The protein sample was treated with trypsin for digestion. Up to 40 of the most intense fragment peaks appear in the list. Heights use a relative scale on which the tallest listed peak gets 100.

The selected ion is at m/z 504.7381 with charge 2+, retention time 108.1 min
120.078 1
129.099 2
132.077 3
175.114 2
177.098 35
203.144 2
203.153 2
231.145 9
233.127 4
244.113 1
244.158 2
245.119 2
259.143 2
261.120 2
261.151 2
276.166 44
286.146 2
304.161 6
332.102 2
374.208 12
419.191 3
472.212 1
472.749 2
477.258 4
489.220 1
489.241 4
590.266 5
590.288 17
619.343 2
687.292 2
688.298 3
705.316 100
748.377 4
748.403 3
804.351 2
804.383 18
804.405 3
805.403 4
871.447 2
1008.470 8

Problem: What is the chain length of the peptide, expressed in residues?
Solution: Its length is 8 residues.

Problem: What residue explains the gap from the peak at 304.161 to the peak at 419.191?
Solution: With a residue mass of 115.027, aspartate (D) matches the gap of 115.030.

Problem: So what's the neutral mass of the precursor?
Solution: 1007.462 Da, the result of (m/z minus 1.00728) times 2.

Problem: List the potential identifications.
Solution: (cam)-FVDTDAQR (good)

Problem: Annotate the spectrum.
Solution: y4 at 489.241, y5 at 590.288, y6 at 705.316, y7 at 804.383, b2 at 304.161, b3 at 419.191, y4-NH3 at 472.212, b6-H2O at 688.298, prec at 1008.470

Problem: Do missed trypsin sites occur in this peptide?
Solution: No, none.

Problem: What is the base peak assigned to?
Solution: The ion observed at m/z 705.316 is y6. It represents the last 6 residues (DTDAQR), charge 1+.

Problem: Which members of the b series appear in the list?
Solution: b2 and b3.